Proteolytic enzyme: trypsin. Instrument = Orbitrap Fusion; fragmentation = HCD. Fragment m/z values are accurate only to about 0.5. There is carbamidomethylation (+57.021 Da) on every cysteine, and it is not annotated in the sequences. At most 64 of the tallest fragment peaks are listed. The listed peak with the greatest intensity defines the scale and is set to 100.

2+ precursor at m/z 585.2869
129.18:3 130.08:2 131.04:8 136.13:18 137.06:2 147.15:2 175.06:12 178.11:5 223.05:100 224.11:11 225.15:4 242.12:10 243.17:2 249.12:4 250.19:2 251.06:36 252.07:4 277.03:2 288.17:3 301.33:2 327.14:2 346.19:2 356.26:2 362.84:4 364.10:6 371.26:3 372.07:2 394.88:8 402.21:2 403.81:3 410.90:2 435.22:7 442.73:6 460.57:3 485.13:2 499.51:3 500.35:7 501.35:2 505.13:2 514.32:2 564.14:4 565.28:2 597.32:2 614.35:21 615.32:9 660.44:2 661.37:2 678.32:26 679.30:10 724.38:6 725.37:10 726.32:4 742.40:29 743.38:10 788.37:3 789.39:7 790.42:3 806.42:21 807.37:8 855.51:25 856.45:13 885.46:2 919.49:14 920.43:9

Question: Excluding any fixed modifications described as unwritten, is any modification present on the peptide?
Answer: Yep: oxidation on M7.

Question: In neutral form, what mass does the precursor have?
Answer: Taking the proton mass 1.00728 off the m/z and then multiplying by 2 gives 1168.559 Da.

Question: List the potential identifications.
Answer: SYLQNEM(+15.99)IR, firm, 99%

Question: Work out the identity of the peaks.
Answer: 136.13 (Imm-Y); 175.06 (y1); 223.05 (a2); 251.06 (b2); 288.17 (y2); 346.19 (b3-H2O); 364.10 (b3); 403.81 (y6++); 435.22 (y3); 678.32 (y5); 679.30 (y5 iso1); 788.37 (y6-H2O); 789.39 (y6-NH3); 790.42 (y6-NH3 iso1); 806.42 (y6); 807.37 (y6 iso1); 919.49 (y7); 920.43 (y7 iso1)

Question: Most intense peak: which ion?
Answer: The identity of the m/z 223.05 peak is a2: the first 2 residues (SY), charge 1+, minus CO.

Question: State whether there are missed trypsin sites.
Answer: None.

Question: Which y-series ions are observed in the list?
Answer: y1, y2, y3, y5, y6 and y7.

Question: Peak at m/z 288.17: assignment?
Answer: The peak at m/z 288.17 belongs to y2, i.e. the last 2 residues (IR), charge 1+.